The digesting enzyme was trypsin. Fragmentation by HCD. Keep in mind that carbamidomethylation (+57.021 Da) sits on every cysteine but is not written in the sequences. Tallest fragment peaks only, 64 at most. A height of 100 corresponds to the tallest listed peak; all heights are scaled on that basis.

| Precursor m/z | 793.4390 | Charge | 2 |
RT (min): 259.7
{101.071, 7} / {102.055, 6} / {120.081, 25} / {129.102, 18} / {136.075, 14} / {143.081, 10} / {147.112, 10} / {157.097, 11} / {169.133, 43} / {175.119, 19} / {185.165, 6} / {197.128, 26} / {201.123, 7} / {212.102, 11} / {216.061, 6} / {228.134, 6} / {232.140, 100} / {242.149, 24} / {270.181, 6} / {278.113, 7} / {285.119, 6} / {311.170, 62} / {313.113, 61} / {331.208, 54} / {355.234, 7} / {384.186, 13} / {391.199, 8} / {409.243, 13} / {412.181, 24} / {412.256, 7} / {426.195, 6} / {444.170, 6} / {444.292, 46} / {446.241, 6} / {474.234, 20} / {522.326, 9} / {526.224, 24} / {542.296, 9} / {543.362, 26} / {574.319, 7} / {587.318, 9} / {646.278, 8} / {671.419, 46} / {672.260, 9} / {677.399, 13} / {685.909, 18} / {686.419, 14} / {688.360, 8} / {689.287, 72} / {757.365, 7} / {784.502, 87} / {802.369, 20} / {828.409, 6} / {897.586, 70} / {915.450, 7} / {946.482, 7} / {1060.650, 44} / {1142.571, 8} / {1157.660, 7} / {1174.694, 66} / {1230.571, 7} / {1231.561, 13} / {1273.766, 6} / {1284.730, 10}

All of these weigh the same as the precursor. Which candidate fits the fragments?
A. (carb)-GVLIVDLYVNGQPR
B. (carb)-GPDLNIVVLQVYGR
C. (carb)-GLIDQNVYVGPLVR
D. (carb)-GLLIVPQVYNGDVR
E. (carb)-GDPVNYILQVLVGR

(carb)-GDPVNYILQVLVGR, option E.

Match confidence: 0.99
Fragment annotation:
Q immonium 101.07
int VG-CO 129.10
Y immonium 136.08
int VG 157.10
int PV-CO 169.13
y1 175.12
int PV 197.13
b2 216.06
int QV 228.13
y2 232.14
int LQ 242.15
int LVG 270.18
int NY 278.11
a3 285.12
int PVN 311.17
b3 313.11
y3 331.21
int ILQ 355.23
a4 384.19
int NYI 391.20
b4 412.18
int DPVN 426.20
y4 444.29
int PVNY 474.23
b5 526.22
y5 543.36
int PVNYI 587.32
y6 671.42
b6-NH3 672.26
y12-NH3(2+) 677.40
y12(2+) 685.91
b6 689.29
y7 784.50
b7 802.37
y8 897.59
b8 915.45
y9 1060.65
b10 1142.57
y10-NH3 1157.66
y10 1174.69
y11 1273.77